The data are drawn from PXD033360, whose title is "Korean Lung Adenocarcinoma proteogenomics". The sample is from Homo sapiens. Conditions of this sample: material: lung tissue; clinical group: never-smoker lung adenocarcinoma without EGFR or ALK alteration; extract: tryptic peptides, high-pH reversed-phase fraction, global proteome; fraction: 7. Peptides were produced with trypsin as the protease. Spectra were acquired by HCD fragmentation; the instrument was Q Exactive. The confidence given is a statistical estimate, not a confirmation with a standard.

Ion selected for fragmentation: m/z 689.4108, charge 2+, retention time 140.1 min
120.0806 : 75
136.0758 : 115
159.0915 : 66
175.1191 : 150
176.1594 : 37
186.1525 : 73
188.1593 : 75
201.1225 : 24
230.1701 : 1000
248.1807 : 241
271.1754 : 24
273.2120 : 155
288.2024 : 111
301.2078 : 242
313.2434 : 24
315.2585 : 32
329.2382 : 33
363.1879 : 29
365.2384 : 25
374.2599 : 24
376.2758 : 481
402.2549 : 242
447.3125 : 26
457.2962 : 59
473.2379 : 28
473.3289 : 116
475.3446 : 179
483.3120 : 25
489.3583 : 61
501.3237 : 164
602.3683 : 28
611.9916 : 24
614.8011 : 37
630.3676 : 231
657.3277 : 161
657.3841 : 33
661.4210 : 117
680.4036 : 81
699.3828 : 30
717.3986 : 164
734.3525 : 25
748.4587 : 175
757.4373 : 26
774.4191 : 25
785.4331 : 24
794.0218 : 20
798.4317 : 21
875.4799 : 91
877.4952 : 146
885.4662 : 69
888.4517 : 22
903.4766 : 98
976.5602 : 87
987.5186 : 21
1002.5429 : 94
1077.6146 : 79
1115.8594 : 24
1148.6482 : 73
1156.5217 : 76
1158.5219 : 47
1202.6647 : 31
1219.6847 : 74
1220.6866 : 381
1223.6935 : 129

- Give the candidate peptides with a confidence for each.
  [TMT6plex]-ATVESWVK[TMT6plex] 0.99

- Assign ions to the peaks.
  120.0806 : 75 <n/a>
136.0758 : 115 <n/a>
159.0915 : 66 <W immonium>
175.1191 : 150 <n/a>
176.1594 : 37 <n/a>
186.1525 : 73 <n/a>
188.1593 : 75 <n/a>
201.1225 : 24 <internal TV>
230.1701 : 1000 <tag ion>
248.1807 : 241 <n/a>
271.1754 : 24 <n/a>
273.2120 : 155 <a1>
288.2024 : 111 <n/a>
301.2078 : 242 <b1>
313.2434 : 24 <n/a>
315.2585 : 32 <n/a>
329.2382 : 33 <n/a>
363.1879 : 29 <n/a>
365.2384 : 25 <n/a>
374.2599 : 24 <a2>
376.2758 : 481 <y1>
402.2549 : 242 <b2>
447.3125 : 26 <n/a>
457.2962 : 59 <n/a>
473.2379 : 28 <n/a>
473.3289 : 116 <a3>
475.3446 : 179 <y2>
483.3120 : 25 <b3-H2O>
489.3583 : 61 <n/a>
501.3237 : 164 <b3>
602.3683 : 28 <a4>
611.9916 : 24 <n/a>
614.8011 : 37 <n/a>
630.3676 : 231 <b4>
657.3277 : 161 <n/a>
657.3841 : 33 <n/a>
661.4210 : 117 <y3>
680.4036 : 81 <p-H2O++>
699.3828 : 30 <b5-H2O>
717.3986 : 164 <b5>
734.3525 : 25 <n/a>
748.4587 : 175 <y4>
757.4373 : 26 <n/a>
774.4191 : 25 <n/a>
785.4331 : 24 <n/a>
794.0218 : 20 <n/a>
798.4317 : 21 <n/a>
875.4799 : 91 <a6>
877.4952 : 146 <y5>
885.4662 : 69 <b6-H2O>
888.4517 : 22 <n/a>
903.4766 : 98 <b6>
976.5602 : 87 <y6>
987.5186 : 21 <n/a>
1002.5429 : 94 <b7>
1077.6146 : 79 <y7>
1115.8594 : 24 <n/a>
1148.6482 : 73 <n/a>
1156.5217 : 76 <n/a>
1158.5219 : 47 <n/a>
1202.6647 : 31 <n/a>
1219.6847 : 74 <n/a>
1220.6866 : 381 <n/a>
1223.6935 : 129 <n/a>

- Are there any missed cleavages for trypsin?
  None were missed.